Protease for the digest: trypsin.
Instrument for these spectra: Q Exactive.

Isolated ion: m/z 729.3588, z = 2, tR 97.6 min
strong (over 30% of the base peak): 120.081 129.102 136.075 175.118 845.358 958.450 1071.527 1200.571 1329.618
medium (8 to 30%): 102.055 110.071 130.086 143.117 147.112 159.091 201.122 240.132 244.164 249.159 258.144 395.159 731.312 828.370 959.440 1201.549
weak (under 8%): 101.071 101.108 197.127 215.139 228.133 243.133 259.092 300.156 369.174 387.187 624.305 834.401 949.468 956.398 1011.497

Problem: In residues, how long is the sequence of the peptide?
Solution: Length: 11 residues.

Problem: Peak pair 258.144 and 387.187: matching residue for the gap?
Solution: The two peaks differ by 129.043; this matches glutamate (E), residue mass 129.043.

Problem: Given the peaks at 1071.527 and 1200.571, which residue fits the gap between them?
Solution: That is a gap of 129.044, so it matches glutamate (E) (residue mass 129.043).

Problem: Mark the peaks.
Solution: 175.12 = y1 | 731.31 = y5 | 845.36 = y6 | 958.45 = y7 | 1071.53 = y8 | 1200.57 = y9 | 1329.62 = y10 | 258.14 = b2 | 387.19 = b3 | 240.13 = b2-18 | 369.17 = b3-18 | 101.11 = a1 | 215.14 = int(EL-28) | 228.13 = int(LN) | 243.13 = int(EL) | 259.09 = int(EE) | 102.06 = immonium E | 120.08 = immonium F | 136.08 = immonium Y

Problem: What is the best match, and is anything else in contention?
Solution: {"KEELLNYMFDR": "99%"}

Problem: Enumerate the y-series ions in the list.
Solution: y1, y5, y6, y7, y8, y9 and y10.

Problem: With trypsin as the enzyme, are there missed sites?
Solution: Yes; the enzyme missed 1, after K1.

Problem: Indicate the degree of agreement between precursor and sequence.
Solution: The theoretical value, m/z 729.3583, yields a relative error of +0.7 ppm.

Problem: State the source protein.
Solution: HM13 (MEDL_18272, A0A8S3RFK2), residues 152 to 162.